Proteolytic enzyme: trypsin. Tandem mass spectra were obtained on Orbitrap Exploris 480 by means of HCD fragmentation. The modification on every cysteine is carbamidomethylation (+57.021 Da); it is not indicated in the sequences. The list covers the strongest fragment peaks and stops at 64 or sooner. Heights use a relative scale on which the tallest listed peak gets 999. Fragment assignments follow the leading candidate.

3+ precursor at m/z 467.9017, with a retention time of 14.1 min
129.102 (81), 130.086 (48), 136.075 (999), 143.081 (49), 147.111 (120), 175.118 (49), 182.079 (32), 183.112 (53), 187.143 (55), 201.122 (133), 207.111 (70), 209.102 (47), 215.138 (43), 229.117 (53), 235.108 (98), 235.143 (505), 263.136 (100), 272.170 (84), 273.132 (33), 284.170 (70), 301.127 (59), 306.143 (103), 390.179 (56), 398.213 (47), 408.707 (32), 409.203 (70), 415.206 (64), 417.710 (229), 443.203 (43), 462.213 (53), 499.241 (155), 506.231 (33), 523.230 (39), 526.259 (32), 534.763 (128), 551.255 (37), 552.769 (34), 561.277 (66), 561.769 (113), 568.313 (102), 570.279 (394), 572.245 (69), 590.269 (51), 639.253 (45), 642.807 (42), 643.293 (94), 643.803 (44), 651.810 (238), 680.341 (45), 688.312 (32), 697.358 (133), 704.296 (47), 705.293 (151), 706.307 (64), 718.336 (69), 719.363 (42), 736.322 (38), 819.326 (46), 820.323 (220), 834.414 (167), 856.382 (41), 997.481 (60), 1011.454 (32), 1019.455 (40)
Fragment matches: 129.102 y1-H2O, 130.086 y1-NH3, 136.075 imm(Y), 143.081 AA internal, 147.111 y1, 207.111 YA-CO internal, 235.108 YA internal, 235.143 a2, 263.136 b2, 273.132 YH-CO internal, 284.170 y2, 301.127 YH internal, 306.143 YAA internal, 398.213 y3, 408.707 y7-H2O²⁺, 409.203 y7-NH3²⁺, 417.710 y7²⁺, 443.203 AAYH internal, 499.241 y8²⁺, 534.763 y9²⁺, 551.255 b10-NH3²⁺, 561.277 y10-H2O²⁺, 561.769 y10-NH3²⁺, 568.313 y5, 570.279 y10²⁺, 642.807 y11-H2O²⁺, 643.293 y11-NH3²⁺, 651.810 y11²⁺, 697.358 y6, 834.414 y7, 997.481 y8
Likeliest peptide: VYAAYHEAVNHK
Match probability: 0.99
Molecular formula: C64H92N18O18; Calculated mass: 1400.6837 Da; Cleavages seen: 10 of 11; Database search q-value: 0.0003; Measured neutral mass: 1400.683 Da; Order not fixed by the main ion series: A8-V9